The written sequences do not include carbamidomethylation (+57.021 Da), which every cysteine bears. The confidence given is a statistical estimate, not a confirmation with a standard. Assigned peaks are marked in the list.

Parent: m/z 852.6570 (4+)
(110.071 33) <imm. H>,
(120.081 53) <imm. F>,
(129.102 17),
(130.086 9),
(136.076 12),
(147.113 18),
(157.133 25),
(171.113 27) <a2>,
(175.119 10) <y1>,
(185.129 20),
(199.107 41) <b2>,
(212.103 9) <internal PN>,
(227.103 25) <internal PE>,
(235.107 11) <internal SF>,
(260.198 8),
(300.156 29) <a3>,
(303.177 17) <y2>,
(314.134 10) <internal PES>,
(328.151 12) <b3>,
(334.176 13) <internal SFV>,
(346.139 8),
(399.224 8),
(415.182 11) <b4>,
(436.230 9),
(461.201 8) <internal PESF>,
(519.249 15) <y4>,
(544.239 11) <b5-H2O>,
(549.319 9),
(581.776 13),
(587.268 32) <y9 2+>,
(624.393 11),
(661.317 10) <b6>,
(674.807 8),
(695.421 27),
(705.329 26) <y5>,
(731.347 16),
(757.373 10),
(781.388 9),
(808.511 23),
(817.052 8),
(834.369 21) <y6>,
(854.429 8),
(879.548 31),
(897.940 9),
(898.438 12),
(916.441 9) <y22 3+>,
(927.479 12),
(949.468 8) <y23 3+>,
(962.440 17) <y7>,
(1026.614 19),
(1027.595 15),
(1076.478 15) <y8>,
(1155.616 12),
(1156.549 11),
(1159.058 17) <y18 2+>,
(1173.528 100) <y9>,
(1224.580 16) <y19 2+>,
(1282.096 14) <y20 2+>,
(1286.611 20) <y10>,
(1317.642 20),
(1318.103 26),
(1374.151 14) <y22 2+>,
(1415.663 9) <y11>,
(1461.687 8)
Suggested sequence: TPESFVLADMPVRPEWHELPNQEWSEQR
Confidence: 99%
Elemental formula: C152H223N41O47S; Mass error: -1.5 ppm; Share of listed intensity explained: 59%; From protein: Tyrosine-protein phosphatase non-receptor type 12 (Ptpn12, P35831); Organism: Mus musculus; Observed mass: 3406.599 Da; Order not shown by the fragments: T1-P2, L7-A8, P11-H17, S25-E26
Further peaks fit a co-eluting peptide: LADVDKDGLLDDEEFALANHLIK, 3+, precursor 852.11. Ions: y1 147.11, b2 185.13, y2 260.20, b4 399.22, y6 695.42, b7 757.37, b9 927.48, y9 1026.61

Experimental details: Sample: Mus musculus. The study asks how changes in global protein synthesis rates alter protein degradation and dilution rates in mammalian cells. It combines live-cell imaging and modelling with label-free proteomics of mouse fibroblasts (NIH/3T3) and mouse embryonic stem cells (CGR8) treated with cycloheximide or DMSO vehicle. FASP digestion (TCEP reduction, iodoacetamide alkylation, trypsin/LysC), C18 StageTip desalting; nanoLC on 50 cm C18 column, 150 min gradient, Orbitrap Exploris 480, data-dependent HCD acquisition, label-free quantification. For digestion, trypsin was used. Setup: Orbitrap Exploris 480, HCD.